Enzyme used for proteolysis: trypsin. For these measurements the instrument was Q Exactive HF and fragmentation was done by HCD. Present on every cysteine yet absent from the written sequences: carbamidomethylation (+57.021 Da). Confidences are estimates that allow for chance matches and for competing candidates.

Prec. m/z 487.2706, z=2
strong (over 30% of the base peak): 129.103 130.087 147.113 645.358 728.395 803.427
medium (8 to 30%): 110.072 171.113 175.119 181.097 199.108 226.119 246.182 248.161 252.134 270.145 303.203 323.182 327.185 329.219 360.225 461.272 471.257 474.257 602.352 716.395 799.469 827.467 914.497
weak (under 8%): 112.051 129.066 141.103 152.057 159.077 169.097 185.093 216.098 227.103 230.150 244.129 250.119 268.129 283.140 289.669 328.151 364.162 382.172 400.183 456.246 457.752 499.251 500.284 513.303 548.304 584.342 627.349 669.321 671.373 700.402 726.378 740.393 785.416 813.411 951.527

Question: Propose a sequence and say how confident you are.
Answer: AGDKKPETK (99%)

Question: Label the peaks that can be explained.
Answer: 129.10 is y1-H2O; 147.11 is y1; 130.09 is y1-NH3; 474.26 is y4; 248.16 is y2; 827.47 is y7-H2O; 602.35 is y5; 230.15 is y2-H2O; 500.28 is b5; 584.34 is y5-H2O; 456.25 is y4-H2O; 216.10 is a3; 726.38 is b7; 129.07 is b2; 328.15 is PET internal

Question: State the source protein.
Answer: NADH dehydrogenase [ubiquinone] iron-sulfur protein 3, mitochondrial (Ndufs3, Q9DCT2), residues 255 to 263.

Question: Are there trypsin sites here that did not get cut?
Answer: Yes, 1: after K4.